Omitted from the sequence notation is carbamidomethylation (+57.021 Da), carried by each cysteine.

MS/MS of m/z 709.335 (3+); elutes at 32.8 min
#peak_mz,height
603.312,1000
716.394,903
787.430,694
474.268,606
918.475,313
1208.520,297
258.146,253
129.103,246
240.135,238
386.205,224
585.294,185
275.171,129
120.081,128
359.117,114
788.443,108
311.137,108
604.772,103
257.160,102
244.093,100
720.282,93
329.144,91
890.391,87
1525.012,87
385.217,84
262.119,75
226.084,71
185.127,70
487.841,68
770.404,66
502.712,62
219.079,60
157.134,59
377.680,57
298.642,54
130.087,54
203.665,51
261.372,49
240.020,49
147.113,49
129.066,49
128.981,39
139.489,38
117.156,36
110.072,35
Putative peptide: EKLM[+15.9949]QGFNEDMAIEAQQK, high
Modifications: oxidation on M4
Formula: C89H144N24O32S2
Calculated mass: 2124.9820 Da
Intensity explained: 86%
Bonds covered: 8 of 17
Stretches of unproven order: E1-K2, L3-D10, A15-Q16
Explained peaks: 147.113 is y1; 275.171 is y2; 474.268 is y4; 603.312 is y5; 716.394 is y6; 787.430 is y7; 918.475 is y8; 258.146 is b2; 1208.520 is b10; 604.772 is b10^2; 129.103 is y1-18; 130.087 is y1-17; 257.160 is y2-18; 386.205 is y3-17; 585.294 is y5-18; 770.404 is y7-17; 385.217 is y7-18^2; 240.135 is b2-18; 157.134 is int(AI-28); 185.127 is int(AI); 226.084 is int(NE-18); 244.093 is int(NE); 262.119 is int(FN); 311.137 is int(EAQ-18); 329.144 is int(EAQ); 359.117 is int(NED); 120.081 is imm(F)

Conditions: Sample species: Homo sapiens. Fragmented by HCD.